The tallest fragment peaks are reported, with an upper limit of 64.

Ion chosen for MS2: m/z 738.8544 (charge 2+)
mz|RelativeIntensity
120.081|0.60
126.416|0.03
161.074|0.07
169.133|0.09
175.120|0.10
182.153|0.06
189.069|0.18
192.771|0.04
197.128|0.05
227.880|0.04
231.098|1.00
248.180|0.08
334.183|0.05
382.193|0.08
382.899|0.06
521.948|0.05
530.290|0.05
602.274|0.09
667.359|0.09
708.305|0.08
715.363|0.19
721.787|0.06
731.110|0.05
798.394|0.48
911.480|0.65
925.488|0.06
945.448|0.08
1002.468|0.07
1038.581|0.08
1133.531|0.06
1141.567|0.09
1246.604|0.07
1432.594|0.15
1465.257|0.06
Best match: GMFPVSFVHMLPD
P(correct): 98%
Mods: none | Formula: C69H101N15O17S2 | Calculated monoisotopic mass: 1475.6941 Da
Marked peaks:
| m/z | ion |
|---|---|
| 120.081 | F immonium |
| 161.074 | a(2) |
| 169.133 | internal-PV-CO |
| 189.069 | b(2) |
| 197.128 | internal-PV |
| 231.098 | y(2) |
| 667.359 | internal-PVSFVH |
| 945.448 | y(8) |
| 1002.468 | b(9) |
| 1133.531 | b(10) |
| 1141.567 | y(10) |
| 1246.604 | b(11) |

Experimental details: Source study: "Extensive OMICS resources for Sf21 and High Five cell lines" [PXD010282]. The study's record names Spodoptera frugiperda and Trichoplusia ni. Recorded for this sample: strain: High Five; material: cells; extract: tryptic peptides, high pH reversed-phase prefractionated; method: MaxQuant Andromeda peak list, HCD FTMS. Cleaved with trypsin. Fragment peaks have been charge-reduced to 1+ wherever their charge could be determined.